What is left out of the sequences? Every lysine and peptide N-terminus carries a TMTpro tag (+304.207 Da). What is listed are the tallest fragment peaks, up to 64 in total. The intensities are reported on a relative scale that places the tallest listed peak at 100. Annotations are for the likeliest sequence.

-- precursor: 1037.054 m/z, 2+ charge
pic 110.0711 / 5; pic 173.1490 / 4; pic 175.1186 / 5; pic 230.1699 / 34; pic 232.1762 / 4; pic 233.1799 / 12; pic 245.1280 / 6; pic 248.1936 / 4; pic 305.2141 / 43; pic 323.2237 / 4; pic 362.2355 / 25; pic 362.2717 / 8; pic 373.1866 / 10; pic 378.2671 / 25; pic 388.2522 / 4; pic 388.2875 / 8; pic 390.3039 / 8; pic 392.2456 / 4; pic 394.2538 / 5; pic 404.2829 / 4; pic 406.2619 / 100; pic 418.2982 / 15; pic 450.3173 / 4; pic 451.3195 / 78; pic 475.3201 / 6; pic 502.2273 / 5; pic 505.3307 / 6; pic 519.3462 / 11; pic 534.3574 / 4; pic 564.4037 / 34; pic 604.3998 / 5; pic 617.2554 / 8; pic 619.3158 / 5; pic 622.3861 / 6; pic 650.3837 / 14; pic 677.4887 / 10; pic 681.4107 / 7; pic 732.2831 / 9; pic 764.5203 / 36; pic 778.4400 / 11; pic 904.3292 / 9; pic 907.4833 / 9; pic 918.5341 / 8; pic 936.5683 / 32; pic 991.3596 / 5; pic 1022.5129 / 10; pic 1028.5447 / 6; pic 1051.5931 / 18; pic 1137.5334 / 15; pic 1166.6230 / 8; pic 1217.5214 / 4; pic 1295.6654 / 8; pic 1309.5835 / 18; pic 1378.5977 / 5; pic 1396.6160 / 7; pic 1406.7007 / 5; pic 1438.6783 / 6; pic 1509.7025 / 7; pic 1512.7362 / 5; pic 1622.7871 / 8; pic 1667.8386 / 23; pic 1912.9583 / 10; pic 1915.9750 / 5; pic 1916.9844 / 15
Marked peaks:
451.3195: y1 +K
564.4037: y2 +L
677.4887: y3 +L
764.5203: y4 +S
936.5683: y6 +GD
1051.5931: y7 +D
1166.6230: y8 +N[+0.9840]
1295.6654: y9 +E
1667.8386: y12 +PFQ
406.2619: b1 +T
650.3837: b3 +PF
778.4400: b4 +Q
907.4833: b5 +E
1022.5129: b6 +N[+0.9840]
1137.5334: b7 +D
1309.5835: b9 +GD
1396.6160: b10 +S
1509.7025: b11 +L
1622.7871: b12 +L
1406.7007: y10-NH3
1378.5977: b10-H2O
378.2671: a1
475.3201: a2
622.3861: a3
1028.5447: p-NH3++
245.1280: internal PF
373.1866: internal PFQ
502.2273: internal PFQE
617.2554: internal PFQEN[+0.9840]
732.2831: internal PFQEN[+0.9840]D
305.2141: intact tag
Sequences that fit: {"TPFQEN[+0.9840]DGDSLLK": "99%"}
Explained intensity: 69% | Backbone bonds with an ion: 10 of 12 | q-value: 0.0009 | Neutral mass: 2072.093 Da

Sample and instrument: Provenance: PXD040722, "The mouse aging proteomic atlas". Species of origin: Mus musculus. The sample: strain: C57BL/6J; genotype: wild type; mixed in run: ages 6, 15, 24 and 30 months. Enzyme used for proteolysis: trypsin. Measurements were performed with Orbitrap Fusion Lumos as the instrument.